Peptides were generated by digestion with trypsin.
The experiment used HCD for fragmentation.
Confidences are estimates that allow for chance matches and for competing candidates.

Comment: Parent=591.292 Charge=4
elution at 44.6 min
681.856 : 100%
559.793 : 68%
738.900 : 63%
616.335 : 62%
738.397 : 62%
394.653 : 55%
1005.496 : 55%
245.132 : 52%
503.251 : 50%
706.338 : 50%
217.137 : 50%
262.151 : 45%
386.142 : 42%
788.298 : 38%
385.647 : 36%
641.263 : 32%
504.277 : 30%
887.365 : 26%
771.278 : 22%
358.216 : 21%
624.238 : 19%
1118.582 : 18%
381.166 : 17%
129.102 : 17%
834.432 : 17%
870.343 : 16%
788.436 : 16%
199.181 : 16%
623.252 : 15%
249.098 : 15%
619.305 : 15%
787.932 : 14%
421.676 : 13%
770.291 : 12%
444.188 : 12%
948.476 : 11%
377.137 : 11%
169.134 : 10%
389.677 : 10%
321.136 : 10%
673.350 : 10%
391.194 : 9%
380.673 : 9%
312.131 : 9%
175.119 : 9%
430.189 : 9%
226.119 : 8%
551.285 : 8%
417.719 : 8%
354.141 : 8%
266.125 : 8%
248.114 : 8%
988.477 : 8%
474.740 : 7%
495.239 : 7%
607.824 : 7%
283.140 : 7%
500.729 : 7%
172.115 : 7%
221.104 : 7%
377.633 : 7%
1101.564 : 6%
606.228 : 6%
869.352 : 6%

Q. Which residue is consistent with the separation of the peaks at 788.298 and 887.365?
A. That is a gap of 99.067, so it matches valine (V) (residue mass 99.068).

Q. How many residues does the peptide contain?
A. Residues: 21.

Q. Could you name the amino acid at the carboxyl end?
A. Arginine [R].

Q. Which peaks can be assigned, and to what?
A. {"y(1) +R": 175.119, "y(2) +S": 262.151, "y(3) +E": 391.194, "y(4) +L": 504.277, "y(5) +D": 619.305, "y(6) +S": 706.338, "y(7) +K": 834.432, "y(7)++": 417.719, "y(8) +N": 948.476, "y(8)++": 474.740, "y(9) +G": 1005.496, "y(9)++": 503.251, "y(10) +I": 1118.582, "y(10)++": 559.793, "y(11)++ +L": 616.335, "y(12)++ +M": 681.856, "y(13)++ +I": 738.397, "y(14)++ +V": 787.932, "b(2) +QH": 266.125, "b(6)": 641.263, "b(6)++": 321.136, "b(7) +M(ox)": 788.298, "b(7)++": 394.653, "b(8) +V": 887.365, "b(8)++": 444.188, "b(9)++ +I": 500.729, "y(9)-NH3": 988.477, "y(10)-NH3++": 551.285, "y(11)-NH3++": 607.824, "b(2)-H2O": 248.114, "b(2)-NH3": 249.098, "b(6)-H2O": 623.252, "b(6)-NH3": 624.238, "b(6)-H2O++": 312.131, "b(7)-H2O": 770.291, "b(7)-NH3": 771.278, "b(7)-H2O++": 385.647, "b(7)-NH3++": 386.142, "b(8)-H2O": 869.352, "b(8)-NH3": 870.343, "int. IM-CO": 217.137, "int. IM": 245.132, "int. IML": 358.216, "y(13)++ 13C": 738.900, "y(14)++ 13C": 788.436}

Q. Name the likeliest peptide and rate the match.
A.
1) QHSSSNM(ox)VIMLIGNKSDLESR (0.99)

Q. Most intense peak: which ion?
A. The signal at m/z 681.856 is annotated y(12)++: the last 12 residues (MLIGNKSDLESR), charge 2+.

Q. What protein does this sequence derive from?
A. Ras-related protein Rab-2B (RAB2B, Q8WUD1), residues 106 to 126.

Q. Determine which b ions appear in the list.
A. b2, b6, b7, b8 and b9.